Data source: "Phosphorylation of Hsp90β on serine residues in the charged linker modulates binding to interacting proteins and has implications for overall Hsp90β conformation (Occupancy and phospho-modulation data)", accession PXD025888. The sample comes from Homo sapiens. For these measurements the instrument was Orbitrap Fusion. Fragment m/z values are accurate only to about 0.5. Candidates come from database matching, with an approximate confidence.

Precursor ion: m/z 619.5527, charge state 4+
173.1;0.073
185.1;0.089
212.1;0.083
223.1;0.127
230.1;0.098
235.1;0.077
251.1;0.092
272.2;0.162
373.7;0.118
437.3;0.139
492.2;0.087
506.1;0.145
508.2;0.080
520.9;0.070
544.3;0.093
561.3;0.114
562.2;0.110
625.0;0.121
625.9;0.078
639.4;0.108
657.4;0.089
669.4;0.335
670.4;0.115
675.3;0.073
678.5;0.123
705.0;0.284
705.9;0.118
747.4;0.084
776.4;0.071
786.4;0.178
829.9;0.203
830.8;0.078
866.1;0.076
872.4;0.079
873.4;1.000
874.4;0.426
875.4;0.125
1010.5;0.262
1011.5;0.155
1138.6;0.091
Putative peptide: TQSSASLAASYAAQQHPQAAASYR(+10)
How sure: 99%
Mods: a heavy SILAC label on R24 | Elemental formula: C98[13C]6H161N29[15N]4O37 | Precursor error: +0.1 ppm | Intensity explained: 65% | Species: Homo sapiens | Neutral mass: 2474.182 Da
Ions assigned: 185.1 y1, 212.1 b2-H2O, 230.1 b2, 373.7 b8²⁺, 437.3 y8²⁺, 506.1 y4, 544.3 b6-H2O, 657.4 b7-H2O, 669.4 y12²⁺ or b14²⁺, 675.3 b7, 705.0 y13²⁺, 776.4 y7, 786.4 y14²⁺, 829.9 y15²⁺, 873.4 y8, 874.4 y8 iso1, 1010.5 y9, 1011.5 y9 iso1, 1138.6 y10